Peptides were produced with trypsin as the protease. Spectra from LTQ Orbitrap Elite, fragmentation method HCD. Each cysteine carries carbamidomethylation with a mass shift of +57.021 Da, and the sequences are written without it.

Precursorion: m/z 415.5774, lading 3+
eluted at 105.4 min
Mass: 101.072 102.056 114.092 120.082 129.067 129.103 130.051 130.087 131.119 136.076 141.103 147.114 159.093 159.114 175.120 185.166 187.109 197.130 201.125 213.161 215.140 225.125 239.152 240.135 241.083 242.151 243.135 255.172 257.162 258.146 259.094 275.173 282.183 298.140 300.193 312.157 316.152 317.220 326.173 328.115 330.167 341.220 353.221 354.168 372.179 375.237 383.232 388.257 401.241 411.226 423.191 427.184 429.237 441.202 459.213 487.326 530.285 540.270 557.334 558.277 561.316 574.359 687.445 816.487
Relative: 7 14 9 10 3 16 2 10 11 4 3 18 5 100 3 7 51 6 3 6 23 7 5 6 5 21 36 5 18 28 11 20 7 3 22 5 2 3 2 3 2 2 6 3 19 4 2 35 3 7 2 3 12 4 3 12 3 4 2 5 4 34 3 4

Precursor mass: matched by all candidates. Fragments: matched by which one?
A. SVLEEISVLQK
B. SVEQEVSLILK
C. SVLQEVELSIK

Option A.

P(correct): 99%
What each peak is:
y1 147.11
y2 275.17
y3 388.26
y4 487.33
y5 574.36
y6 687.45
y7 816.49
b2 187.11
b3 300.19
b4 429.24
b5 558.28
y1-H2O 129.10
y1-NH3 130.09
y2-H2O 257.16
y2-NH3 258.15
y5-NH3 557.33
b3-H2O 282.18
b4-H2O 411.23
b5-H2O 540.27
a2 159.11
a4 401.24
a5 530.29
internal VL-CO 185.17
internal IS 201.13
internal VL 213.16
internal LE-CO 215.14
internal LE-H2O 225.13
internal EE-H2O 241.08
internal LQ 242.15
internal LE 243.14
internal EE 259.09
internal EIS-H2O 312.16
internal EIS 330.17
internal VLQ 341.22
internal LEE-H2O 354.17
internal LEE 372.18
internal EEIS 459.21
Q immonium 101.07
E immonium 102.06